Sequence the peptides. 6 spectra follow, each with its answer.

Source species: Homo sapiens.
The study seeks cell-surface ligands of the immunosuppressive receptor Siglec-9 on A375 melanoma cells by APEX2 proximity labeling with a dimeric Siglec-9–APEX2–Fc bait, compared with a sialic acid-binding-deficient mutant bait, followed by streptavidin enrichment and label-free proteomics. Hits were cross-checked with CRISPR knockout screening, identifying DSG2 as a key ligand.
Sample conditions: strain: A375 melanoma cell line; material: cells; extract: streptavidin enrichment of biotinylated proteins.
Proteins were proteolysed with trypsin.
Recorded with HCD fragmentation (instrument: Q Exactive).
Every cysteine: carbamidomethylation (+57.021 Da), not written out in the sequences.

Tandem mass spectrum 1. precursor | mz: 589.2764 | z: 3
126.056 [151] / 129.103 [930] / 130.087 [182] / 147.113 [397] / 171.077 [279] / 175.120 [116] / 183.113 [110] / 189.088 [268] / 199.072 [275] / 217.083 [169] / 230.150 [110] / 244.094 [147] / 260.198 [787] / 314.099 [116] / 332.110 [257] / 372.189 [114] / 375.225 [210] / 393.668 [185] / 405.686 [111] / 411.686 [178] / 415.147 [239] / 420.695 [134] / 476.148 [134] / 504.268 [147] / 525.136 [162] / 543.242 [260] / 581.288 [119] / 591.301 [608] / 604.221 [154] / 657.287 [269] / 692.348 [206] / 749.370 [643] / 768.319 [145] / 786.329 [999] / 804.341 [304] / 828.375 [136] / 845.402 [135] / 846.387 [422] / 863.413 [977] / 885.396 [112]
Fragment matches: 147.113 = y1+ +K | 260.198 = y2+ +I | 375.225 = y3+ +D | 504.268 = y4+ +E | 591.301 = y5+ +S | 692.348 = y6+ +T | 749.370 = y7+ +G | 863.413 = y8+ +N | 217.083 = b2+ +ES | 332.110 = b3+ +D | 804.341 = b7+ | 129.103 = y1-H2O+ | 130.087 = y1-NH3+ | 845.402 = y8-H2O+ | 846.387 = y8-NH3+ | 199.072 = b2-H2O+ | 314.099 = b3-H2O+ | 415.147 = b4-H2O+ | 543.242 = b5-H2O+ | 657.287 = b6-H2O+ | 786.329 = b7-H2O+ | 393.668 = b7-H2O++ | 885.396 = b8-H2O+ | 189.088 = a2+ | 230.150 = int TK | 244.094 = int NE | 372.189 = int KNE
Hits:
1. ESDTKNEVNGTSEDIK [99%]
Calculated monoisotopic mass: 1764.8014 Da
Precursor mass error: +3.4 ppm
Source protein: Luc7-like protein 3 (LUC7L3, O95232)
Organism: Homo sapiens

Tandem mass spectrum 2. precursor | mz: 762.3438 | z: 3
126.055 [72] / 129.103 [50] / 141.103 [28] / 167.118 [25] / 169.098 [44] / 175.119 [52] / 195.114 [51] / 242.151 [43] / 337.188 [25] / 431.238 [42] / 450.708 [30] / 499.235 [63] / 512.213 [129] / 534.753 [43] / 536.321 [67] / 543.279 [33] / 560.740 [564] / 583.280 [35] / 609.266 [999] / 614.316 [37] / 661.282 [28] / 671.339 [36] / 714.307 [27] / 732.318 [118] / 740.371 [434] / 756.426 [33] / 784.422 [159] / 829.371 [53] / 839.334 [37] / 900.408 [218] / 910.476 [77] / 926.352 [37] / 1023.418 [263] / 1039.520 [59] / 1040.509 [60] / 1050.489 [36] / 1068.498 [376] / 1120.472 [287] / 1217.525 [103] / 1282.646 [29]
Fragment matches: 175.119 = y1+ +R | 839.334 = y8+ | 1023.418 = y10+ +PS | 512.213 = y10++ | 1120.472 = y11+ +P | 560.740 = y11++ | 1217.525 = y12+ +P | 609.266 = y12++ | 661.282 = b7+ | 732.318 = b8+ +A | 829.371 = b9+ +P | 900.408 = b10+ +A | 450.708 = b10++ | 499.235 = b11++ +P | 1068.498 = b12+ +A | 534.753 = b12++ | 583.280 = b13++ +P | 714.307 = b8-H2O+ | 1050.489 = b12-H2O+ | 1040.509 = a12+ | 141.103 = int AP-CO | 167.118 = int PP-CO | 169.098 = int AP | 195.114 = int PP | 337.188 = int APAP
Hits:
1. SGDGSEKAPAPAPPPSGSTSCGDR [90%]
Calculated monoisotopic mass: 2284.0026 Da
Precursor mass error: +3.0 ppm
Source protein: Splicing factor, arginine/serine-rich 19 (SCAF1, Q9H7N4)
Organism: Homo sapiens

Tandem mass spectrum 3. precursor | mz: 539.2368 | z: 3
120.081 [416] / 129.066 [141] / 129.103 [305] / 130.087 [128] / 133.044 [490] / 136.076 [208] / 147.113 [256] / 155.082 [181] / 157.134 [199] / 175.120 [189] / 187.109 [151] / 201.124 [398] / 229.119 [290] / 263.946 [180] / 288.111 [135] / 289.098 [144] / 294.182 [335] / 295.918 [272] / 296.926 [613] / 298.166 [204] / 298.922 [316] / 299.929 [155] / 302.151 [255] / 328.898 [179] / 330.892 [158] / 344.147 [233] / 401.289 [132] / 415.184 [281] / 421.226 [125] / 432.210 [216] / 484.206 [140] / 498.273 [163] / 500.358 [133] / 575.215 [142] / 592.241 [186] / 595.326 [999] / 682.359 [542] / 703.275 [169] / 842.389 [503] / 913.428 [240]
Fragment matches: 147.113 = y1+ +K | 294.182 = y2+ +F | 498.273 = y4+ +GF | 595.326 = y5+ +P | 298.166 = y5++ | 682.359 = y6+ +S | 842.389 = y7+ +C | 913.428 = y8+ +A | 229.119 = b2+ +VE | 344.147 = b3+ +D | 415.184 = b4+ +A | 575.215 = b5+ +C | 703.275 = b6+ +Q | 129.103 = y1-H2O+ | 130.087 = y1-NH3+ | 201.124 = a2+ | 155.082 = int PG | 289.098 = int CQ | 302.151 = int PGF | 120.081 = imm. F | 133.044 = imm. C(cam)
Hits:
1. VEDACQACSPGFFK [99%]
Calculated monoisotopic mass: 1614.6807 Da
Precursor mass error: +4.9 ppm
Source protein: Ephrin type-A receptor 2 (EPHA2, P29317)
Organism: Homo sapiens

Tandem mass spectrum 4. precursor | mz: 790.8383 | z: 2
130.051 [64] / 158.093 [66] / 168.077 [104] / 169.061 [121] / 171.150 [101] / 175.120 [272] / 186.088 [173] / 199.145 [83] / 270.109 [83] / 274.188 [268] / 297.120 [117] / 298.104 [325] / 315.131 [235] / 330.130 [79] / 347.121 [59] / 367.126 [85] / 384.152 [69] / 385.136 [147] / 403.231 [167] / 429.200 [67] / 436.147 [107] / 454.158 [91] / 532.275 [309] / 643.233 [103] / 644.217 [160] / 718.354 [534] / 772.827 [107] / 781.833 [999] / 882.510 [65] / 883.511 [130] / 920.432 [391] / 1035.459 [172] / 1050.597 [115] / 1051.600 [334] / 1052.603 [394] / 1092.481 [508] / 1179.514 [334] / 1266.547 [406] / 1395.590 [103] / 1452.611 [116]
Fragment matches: 175.120 = y1+ +R | 274.188 = y2+ +V | 403.231 = y3+ +E | 532.275 = y4+ +E | 718.354 = y5+ +W | 920.432 = y7+ +MA | 1035.459 = y8+ +D | 1092.481 = y9+ +G | 1179.514 = y10+ +S | 1266.547 = y11+ +S | 1395.590 = y12+ +E | 1452.611 = y13+ +G | 186.088 = b2+ +QG | 315.131 = b3+ +E | 168.077 = b2-H2O+ | 169.061 = b2-NH3+ | 297.120 = b3-H2O+ | 298.104 = b3-NH3+ | 384.152 = b4-H2O+ | 385.136 = b4-NH3+ | 643.233 = b7-H2O+ | 644.217 = b7-NH3+ | 158.093 = a2+ | 781.833 = parent-H2O++ | 347.121 = int SSGD
Hits:
1. QGESSGDMAWEEVR [99%]
Calculated monoisotopic mass: 1579.6573 Da
Precursor mass error: +3.0 ppm
Source protein: Chondroitin sulfate proteoglycan 4 (CSPG4, Q6UVK1)
Organism: Homo sapiens

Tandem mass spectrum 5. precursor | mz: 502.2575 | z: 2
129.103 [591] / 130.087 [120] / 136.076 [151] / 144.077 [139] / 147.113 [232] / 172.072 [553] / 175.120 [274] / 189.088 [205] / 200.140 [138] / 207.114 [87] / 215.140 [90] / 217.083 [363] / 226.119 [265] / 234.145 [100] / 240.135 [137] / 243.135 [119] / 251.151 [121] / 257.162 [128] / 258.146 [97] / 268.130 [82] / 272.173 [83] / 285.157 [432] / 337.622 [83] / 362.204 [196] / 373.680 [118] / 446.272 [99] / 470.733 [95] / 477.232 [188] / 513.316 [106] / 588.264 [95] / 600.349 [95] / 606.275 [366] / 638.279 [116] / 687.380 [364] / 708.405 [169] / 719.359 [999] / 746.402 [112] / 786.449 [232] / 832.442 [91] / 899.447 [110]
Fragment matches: 147.113 = y1+ +K | 362.204 = y3+ +SQ | 477.232 = y4+ +D | 606.275 = y5+ +E | 719.359 = y6+ +L | 832.442 = y7+ +I | 172.072 = b2+ +NG | 285.157 = b3+ +I | 129.103 = y1-H2O+ | 130.087 = y1-NH3+ | 258.146 = y2-NH3+ | 588.264 = y5-H2O+ | 268.130 = b3-NH3+ | 144.077 = a2+ | 257.162 = a3+ | 215.140 = int LE-CO | 243.135 = int LE
Hits:
1. NGILEDSQK [99%]
Calculated monoisotopic mass: 1002.4982 Da
Precursor mass error: +2.2 ppm
Source protein: Zinc finger CCCH domain-containing protein 13 (ZC3H13, Q5T200)
Organism: Homo sapiens

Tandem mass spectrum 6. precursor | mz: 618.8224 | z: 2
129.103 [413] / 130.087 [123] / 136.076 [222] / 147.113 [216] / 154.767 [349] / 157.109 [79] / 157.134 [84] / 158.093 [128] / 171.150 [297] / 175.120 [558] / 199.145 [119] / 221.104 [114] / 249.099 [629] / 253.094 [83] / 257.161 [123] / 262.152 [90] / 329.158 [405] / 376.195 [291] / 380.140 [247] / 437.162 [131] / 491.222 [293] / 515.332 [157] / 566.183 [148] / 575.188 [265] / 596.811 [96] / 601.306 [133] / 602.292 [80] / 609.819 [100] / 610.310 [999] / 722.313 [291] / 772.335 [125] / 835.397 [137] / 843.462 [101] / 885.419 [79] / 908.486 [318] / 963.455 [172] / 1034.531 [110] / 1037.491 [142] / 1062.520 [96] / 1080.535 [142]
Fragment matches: 175.120 = y1+ +R | 515.332 = y4+ +LQV | 908.486 = y7+ +TYE | 1080.535 = y9+ +GD | 329.158 = b3+ +RGD | 722.313 = b6+ +TYE | 835.397 = b7+ +L | 963.455 = b8+ +Q | 1062.520 = b9+ +V | 157.109 = y1-H2O+ | 158.093 = y1-NH3+ | 257.161 = y2-NH3+ | 1034.531 = a9+ | 609.819 = parent-H2O++ | 610.310 = parent-NH3++ | 136.076 = imm. Y
Hits:
1. RGDTYELQVR [99%]
Calculated monoisotopic mass: 1235.6258 Da
Precursor mass error: +3.6 ppm
Source protein: Dolichyl-diphosphooligosaccharide--protein glycosyltransferase subunit MAGT1 (MAGT1, Q9H0U3)
Organism: Homo sapiens